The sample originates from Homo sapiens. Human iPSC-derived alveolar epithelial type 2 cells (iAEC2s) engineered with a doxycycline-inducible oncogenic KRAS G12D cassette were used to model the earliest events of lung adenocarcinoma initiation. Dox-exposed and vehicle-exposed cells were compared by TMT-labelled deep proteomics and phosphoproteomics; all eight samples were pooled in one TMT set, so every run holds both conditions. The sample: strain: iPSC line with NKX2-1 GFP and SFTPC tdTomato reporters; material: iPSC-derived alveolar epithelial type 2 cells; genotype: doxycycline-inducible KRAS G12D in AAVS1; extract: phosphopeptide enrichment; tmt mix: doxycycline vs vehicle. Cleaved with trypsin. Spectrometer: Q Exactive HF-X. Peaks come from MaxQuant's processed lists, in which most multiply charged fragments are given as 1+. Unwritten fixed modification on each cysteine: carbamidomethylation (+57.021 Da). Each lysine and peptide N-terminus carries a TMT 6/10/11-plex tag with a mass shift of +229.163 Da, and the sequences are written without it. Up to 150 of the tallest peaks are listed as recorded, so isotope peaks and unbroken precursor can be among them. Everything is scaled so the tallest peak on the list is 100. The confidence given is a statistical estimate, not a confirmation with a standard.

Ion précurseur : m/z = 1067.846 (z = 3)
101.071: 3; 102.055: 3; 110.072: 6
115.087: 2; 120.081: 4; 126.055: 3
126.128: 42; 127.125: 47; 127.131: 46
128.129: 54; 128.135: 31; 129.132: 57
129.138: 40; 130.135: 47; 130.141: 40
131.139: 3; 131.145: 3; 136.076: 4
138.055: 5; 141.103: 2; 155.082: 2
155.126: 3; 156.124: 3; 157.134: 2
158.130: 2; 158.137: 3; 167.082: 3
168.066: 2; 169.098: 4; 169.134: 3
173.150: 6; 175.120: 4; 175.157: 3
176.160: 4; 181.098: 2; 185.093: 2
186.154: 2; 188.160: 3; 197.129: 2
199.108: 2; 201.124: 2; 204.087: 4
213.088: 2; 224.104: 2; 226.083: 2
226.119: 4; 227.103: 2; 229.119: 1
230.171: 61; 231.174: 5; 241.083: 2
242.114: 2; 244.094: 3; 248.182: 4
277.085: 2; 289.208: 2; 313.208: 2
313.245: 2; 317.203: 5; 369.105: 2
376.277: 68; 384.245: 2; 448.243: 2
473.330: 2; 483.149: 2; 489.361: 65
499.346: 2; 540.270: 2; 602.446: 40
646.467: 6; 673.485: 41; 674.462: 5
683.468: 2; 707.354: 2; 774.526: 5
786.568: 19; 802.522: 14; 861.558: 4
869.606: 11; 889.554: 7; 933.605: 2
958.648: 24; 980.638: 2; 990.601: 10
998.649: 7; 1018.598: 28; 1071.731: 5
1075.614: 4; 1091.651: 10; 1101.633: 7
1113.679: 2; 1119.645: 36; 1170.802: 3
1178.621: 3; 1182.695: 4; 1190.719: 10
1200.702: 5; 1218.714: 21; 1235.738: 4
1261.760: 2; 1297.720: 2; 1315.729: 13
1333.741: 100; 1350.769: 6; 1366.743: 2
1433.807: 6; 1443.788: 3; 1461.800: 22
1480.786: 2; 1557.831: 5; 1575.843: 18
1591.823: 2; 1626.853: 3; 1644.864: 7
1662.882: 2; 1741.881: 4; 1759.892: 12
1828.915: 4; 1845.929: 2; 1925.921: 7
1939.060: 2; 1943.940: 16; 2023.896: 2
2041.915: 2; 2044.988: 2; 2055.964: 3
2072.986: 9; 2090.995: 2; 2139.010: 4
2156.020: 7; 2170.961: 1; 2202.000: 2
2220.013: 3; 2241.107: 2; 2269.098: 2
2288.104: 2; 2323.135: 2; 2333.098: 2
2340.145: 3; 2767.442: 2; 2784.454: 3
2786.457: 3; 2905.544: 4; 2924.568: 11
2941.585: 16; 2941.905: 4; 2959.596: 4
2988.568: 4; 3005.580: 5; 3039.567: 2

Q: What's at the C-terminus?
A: K (lysine).

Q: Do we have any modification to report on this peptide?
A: Yes. On the peptide: phosphorylation on S11, phosphorylation on S13 and oxidation on M16.

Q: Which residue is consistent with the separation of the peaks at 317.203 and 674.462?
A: They sit 357.259 apart, and that matches lysine (K) with a TMT 6/10/11-plex tag (residue mass 357.258).

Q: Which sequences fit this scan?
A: SKQSETVDQNS[Phospho]DS[Phospho]DEM[Oxidation]LAILK - high

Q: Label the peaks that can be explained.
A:
imm(Q) 101.071
imm(E) 102.055
tag reporter 126.128
tag reporter 127.125
tag reporter 127.131
tag reporter 128.129
tag reporter 128.135
tag reporter 129.132
tag reporter 129.138
tag reporter 130.135
tag reporter 130.141
tag reporter 131.139
tag reporter 131.145
int. TV 201.124
tag ion 230.171
tag ion iso1 231.174
int. DQ 244.094
int. EM[Oxidation] 277.085
a1 289.208
b1 317.203
y1 376.277
y2 489.361
y3 602.446
a2 646.467
y4 673.485
b2 674.462
a3 774.526
y5 786.568
b3 802.522
a4 861.558
y6-CH4SO 869.606
b4 889.554
y6 933.605
a5 990.601
y7-CH4SO 998.649
b5 1018.598
a6 1091.651
b6-H2O 1101.633
y8-CH4SO 1113.679
b6 1119.645
a7 1190.719
b7-H2O 1200.702
b7 1218.714
b8-H2O 1315.729
b8 1333.741
a9 1433.807
b9-H2O 1443.788
b9 1461.800
b10-H2O 1557.831
b10 1575.843
b11-H3PO4 1644.864
b12-H3PO4 1759.892
b14-H3PO4 2041.915
b15-H3PO4 2170.961